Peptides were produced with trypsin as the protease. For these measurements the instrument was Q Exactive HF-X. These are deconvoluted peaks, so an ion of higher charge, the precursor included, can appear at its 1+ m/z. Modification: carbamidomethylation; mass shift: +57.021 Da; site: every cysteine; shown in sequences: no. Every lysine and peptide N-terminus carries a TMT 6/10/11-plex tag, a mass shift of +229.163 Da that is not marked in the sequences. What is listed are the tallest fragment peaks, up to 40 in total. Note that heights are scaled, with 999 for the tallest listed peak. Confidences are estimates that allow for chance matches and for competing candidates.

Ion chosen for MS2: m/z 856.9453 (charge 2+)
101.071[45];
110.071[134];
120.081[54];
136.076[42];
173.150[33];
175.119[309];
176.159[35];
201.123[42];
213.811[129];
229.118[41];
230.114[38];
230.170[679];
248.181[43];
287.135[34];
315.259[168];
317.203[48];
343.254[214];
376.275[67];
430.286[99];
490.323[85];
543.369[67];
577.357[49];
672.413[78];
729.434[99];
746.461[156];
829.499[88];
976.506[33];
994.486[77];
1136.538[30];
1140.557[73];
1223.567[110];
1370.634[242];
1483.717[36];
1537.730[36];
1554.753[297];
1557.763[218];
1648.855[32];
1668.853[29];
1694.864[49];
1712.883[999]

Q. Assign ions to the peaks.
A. 175.119 y(1) +R, 976.506 y(9), 1136.538 y(10) +C, 1223.567 y(11) +S, 1370.634 y(12) +F, 343.254 b(1) +I, 490.323 b(2) +F, 577.357 b(3) +S, 1140.557 b(8), 287.135 y(2)-NH3, 994.486 b(7)-H2O, 315.259 a(1), 1712.883 precursor, 101.071 Q immonium, 120.081 F immonium, 230.170 tag ion

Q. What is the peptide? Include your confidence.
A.
#1 IFSCSSTQVAVER, probability 0.99

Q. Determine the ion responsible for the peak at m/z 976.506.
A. Assignment for m/z 976.506: y(9), i.e. the last 9 residues (SSTQVAVER), charge 1+.

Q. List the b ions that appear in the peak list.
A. b1, b2, b3 and b8.

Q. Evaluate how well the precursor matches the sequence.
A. Theoretical m/z 856.9456; mass error -0.3 ppm.